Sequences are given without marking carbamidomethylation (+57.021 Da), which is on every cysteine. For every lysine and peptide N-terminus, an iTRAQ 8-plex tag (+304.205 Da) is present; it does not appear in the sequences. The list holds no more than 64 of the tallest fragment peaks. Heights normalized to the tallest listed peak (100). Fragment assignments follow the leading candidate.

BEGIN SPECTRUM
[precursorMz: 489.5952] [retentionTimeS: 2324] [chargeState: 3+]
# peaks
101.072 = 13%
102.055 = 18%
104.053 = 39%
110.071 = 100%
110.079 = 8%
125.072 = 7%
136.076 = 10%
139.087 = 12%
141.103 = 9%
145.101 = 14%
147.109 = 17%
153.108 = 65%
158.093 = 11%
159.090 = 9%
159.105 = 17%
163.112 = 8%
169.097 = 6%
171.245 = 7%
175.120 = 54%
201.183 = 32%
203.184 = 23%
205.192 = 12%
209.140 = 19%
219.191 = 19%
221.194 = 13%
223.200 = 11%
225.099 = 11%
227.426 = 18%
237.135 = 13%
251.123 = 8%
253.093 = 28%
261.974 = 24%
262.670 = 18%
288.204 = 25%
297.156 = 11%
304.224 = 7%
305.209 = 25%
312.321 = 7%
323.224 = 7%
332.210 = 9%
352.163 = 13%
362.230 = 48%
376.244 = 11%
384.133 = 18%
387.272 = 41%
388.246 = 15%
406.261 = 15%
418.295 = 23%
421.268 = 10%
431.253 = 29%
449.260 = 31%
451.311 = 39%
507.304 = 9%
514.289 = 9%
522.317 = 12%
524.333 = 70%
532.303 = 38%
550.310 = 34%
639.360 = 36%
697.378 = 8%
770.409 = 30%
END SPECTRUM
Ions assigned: 175.120 [y1 +R], 288.204 [y2 +L], 387.272 [y3 +V], 524.333 [y4 +H], 262.670 [y4 2+], 639.360 [y5 +D], 770.409 [y6 +M], 362.230 [b1 +G], 550.310 [b3 +ST], 697.378 [b4 +F], 158.093 [y1-NH3], 507.304 [y4-NH3], 431.253 [b2-H2O], 532.303 [b3-H2O], 421.268 [a2], 522.317 [a3], 209.140 [internal HV-CO], 225.099 [internal DH-CO], 237.135 [internal HV], 253.093 [internal DH], 352.163 [internal DHV], 384.133 [internal MDH], 104.053 [imm. M], 110.071 [imm. H]
Top candidate: GSTFMDHVLR (confident, 99%)
Calculated monoisotopic mass: 1465.7654 Da
Mass error: -1.1 ppm
Explained intensity: 55%
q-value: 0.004
Protein: ATP-citrate synthase (ACLY, A0A8C2R286)
Organism: Capra hircus
Observed mass: 1465.764 Da
Specificity: one end was not made by the enzyme
Residues whose order the peaks leave open: S2-T3

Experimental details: Sample organism: Capra hircus. Conditions of this sample: strain: Anhui white goat; material: ovary; itraq mix: prepubertal and pubertal ovaries. Digestion was done with trypsin. Mass spectrometer used: Q Exactive HF.